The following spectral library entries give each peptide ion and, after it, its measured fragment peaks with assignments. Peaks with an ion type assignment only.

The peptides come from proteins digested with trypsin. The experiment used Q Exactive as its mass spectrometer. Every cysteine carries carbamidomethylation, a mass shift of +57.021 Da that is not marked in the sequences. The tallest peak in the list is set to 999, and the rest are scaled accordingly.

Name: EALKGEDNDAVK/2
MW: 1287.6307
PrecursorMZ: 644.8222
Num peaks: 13
147.112 401 y1
173.092 67 a2
201.086 329 b2
242.185 143 LK internal
246.180 66 y2
317.217 120 y3
488.240 286 y9++
544.780 137 y10++
546.285 127 y5
635.814 555 precursor-H2O++
829.369 29 y8-H2O
847.376 999 y8
975.470 266 y9
Est. probability: 99%

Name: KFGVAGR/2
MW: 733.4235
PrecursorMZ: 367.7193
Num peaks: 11
158.091 44 y1-NH3
175.118 204 y1
258.158 10 b2-H2O
259.143 11 b2-NH3
276.168 11 b2
286.149 45 y3-NH3
303.175 99 y3
359.204 103 precursor-NH3++
402.245 10 y4
459.265 849 y5
606.333 999 y6
Est. probability: 99%

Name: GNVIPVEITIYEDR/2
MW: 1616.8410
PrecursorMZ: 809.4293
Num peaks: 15
169.133 67 PV-CO internal
172.071 310 b2
175.118 117 y1
197.128 42 PV internal
201.122 39 VE-CO internal
229.117 12 VE internal
243.144 139 a3
271.139 652 b3
326.169 63 PVE internal
384.223 41 b4
617.814 68 y10++
796.381 47 y6
909.467 38 y7
1038.508 79 y8
1234.627 999 y10
Est. probability: 99%

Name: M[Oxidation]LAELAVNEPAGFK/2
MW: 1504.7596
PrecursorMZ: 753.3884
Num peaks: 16
147.112 47 y1
157.133 51 LA-CO internal
169.096 151 PA internal
185.127 45 LA internal
233.130 999 a2
261.125 891 b2
268.164 91 b3-CH4SO
332.161 638 b3
461.202 283 b4
519.289 711 y5
762.372 393 y7
861.441 446 y8
932.479 865 y9
1045.562 463 y10
1174.604 427 y11
1245.639 421 y12
Est. probability: 99%